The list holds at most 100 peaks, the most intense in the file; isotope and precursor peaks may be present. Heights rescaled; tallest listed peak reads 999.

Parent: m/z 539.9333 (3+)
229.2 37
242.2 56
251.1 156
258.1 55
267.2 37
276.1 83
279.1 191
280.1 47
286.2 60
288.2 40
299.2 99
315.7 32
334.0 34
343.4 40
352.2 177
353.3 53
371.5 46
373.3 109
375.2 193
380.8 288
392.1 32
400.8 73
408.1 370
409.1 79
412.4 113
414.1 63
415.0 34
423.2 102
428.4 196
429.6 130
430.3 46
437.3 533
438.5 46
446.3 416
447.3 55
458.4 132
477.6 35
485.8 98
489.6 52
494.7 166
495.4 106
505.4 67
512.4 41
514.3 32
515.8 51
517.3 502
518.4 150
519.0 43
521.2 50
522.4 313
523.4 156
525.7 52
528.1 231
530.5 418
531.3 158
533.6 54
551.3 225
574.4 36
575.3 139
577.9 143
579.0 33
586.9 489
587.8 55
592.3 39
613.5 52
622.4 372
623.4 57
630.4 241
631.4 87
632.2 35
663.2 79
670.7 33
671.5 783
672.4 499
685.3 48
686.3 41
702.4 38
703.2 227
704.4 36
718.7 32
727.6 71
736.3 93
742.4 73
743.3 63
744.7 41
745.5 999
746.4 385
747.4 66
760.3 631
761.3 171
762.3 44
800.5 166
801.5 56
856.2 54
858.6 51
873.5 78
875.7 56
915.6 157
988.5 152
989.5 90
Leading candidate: QSTEEQGLDLAAVEK
How sure: 0.99
PTMs: none | Theoretical neutral mass: 1616.7893 Da | Precursor error: -7.0 ppm | From protein: Hyaluronan/mRNA-binding protein domain-containing protein (CHLRE_09g393358v5, A8J087) | Location: 237-251 | Protein's organism: Chlamydomonas reinhardtii | Neutral mass: 1616.778 Da | Order not shown by the fragments: Q1-E5, E14-K15
Peaks accounted for: y(7) or y(14)^2+ at 745.5; b(7) at 760.3; b(8)^2+ at 437.3; y(5) at 517.3; b(11)^2+ or y(11)^2+ at 586.9; y(4) at 446.3; b(12)^2+ at 622.4; y(10)^2+ at 522.4; b(7)^2+ at 380.8; y(6) at 630.4; b(6) at 703.2; b(10)^2+ at 551.3; y(3) at 375.2; b(7) isotope at 761.3; b(9)^2+ at 494.7; y(9) at 915.6; b(9) at 988.5; y(5) isotope at 518.4; b(11)-H2O^2+ or y(11)-H2O^2+ at 577.9; b(5) at 575.3; y(9)^2+ at 458.4; y(7)^2+ at 373.3; b(3)-H2O at 299.2; b(9)-H2O^2+ at 485.8; b(14)^2+ or y(14)-H2O^2+ at 736.3; b(9) isotope at 989.5; y(6) isotope at 631.4; y(2) at 276.1; b(8) at 873.5; y(4) isotope at 447.3; b(6)-H2O at 685.3; b(6) isotope at 704.4

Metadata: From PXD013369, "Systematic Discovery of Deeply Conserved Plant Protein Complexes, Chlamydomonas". The sample derives from Chlamydomonas reinhardtii. Sample conditions: run type: fraction series; strain: UTEX 2337 (cell wall-less); material: whole cells; extract: nuclear extract (CelLytic PN kit); method: size exclusion fractionation (BioSep-SEC-s4000), Orbitrap Fusion; fraction: 34. The digest was prepared with trypsin. Fragment m/z values are accurate only to about 0.5.